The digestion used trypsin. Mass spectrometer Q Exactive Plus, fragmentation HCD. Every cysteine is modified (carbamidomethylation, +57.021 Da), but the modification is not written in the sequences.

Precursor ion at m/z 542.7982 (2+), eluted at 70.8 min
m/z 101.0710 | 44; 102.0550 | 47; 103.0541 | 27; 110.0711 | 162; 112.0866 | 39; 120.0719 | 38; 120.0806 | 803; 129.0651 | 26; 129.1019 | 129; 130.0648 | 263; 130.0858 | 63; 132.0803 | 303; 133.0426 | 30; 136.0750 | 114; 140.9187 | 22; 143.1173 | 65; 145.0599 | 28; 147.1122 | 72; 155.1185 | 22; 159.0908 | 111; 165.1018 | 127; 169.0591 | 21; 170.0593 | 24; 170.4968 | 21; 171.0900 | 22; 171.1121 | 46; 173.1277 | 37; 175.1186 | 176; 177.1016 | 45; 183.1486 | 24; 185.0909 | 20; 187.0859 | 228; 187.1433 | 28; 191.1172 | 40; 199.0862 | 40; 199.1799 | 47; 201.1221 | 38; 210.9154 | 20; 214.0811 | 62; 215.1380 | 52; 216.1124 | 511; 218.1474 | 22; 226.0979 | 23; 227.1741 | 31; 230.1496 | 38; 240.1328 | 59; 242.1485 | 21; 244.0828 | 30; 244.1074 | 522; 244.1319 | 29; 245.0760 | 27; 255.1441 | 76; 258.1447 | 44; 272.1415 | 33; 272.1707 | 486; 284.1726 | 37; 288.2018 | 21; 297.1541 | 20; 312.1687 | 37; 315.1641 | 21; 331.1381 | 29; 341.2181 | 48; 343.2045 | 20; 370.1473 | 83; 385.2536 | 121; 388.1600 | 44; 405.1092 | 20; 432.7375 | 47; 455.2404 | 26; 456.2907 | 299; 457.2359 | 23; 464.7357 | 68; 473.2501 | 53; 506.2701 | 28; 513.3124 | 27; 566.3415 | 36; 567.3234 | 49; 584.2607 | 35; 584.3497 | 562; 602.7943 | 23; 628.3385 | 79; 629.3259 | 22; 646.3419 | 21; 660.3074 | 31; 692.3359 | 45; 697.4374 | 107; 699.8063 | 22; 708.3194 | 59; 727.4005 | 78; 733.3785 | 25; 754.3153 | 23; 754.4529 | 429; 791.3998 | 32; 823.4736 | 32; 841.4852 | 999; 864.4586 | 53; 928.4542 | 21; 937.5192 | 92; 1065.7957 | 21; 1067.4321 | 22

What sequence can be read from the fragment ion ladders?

The precursor appears at m/z 542.7982 with charge 2+; its neutral mass is 1083.582 Da.

With water plus a proton (19.018) as the starting point, the y ladder from the C-terminus reads:
y1 175.1186: +156.1008 = R
y2 272.1707: +97.0521 = P
y3 385.2536: +113.0829 = L/I
y4 456.2907: +71.0371 = A
y5 584.3497: +128.0590 = Q
y6 697.4374: +113.0877 = L/I
y7 754.4529: +57.0155 = G
y8 841.4852: +87.0323 = S
The last y ion falls 243.10 short of MH+, which corresponds to a gap consistent with D + K, or D + Q, or E + N, or G + W

Take a proton (1.007) as the start and read the b series from the N-terminus:
b2 244.1074: +243.1001 = a gap consistent with D + Q, or E + N, or G + W
b3 331.1381: +87.0307 = S
b4 388.1600: +57.0219 = G

Combined: [gap 243.1001]SGLQALPR. These steps give only the mass of each gap. Mass does not tell L from I, so L stands for either.

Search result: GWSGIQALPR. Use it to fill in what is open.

Gap 243.1001 -> GW (243.101)
Whole peptide: calculated 1083.583 Da, measured 1083.582.

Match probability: 99%
Peak assignments:
175.1186  y1 +R
272.1707  y2 +P
385.2536  y3 +L
456.2907  y4 +A
584.3497  y5 +Q
697.4374  y6 +I
754.4529  y7 +G
841.4852  y8 +S
244.1074  b2 +GW
331.1381  b3 +S
388.1600  b4 +G
255.1441  y2-NH3
567.3234  y5-NH3
823.4736  y8-H2O
226.0979  b2-H2O
370.1473  b4-H2O
216.1124  a2
143.1173  internal GI-CO
145.0599  internal SG
171.1121  internal GI
240.1328  internal SGI-H2O
242.1485  internal IQ
258.1447  internal SGI
101.0710  immonium Q
112.0866  immonium R-NH3
159.0908  immonium W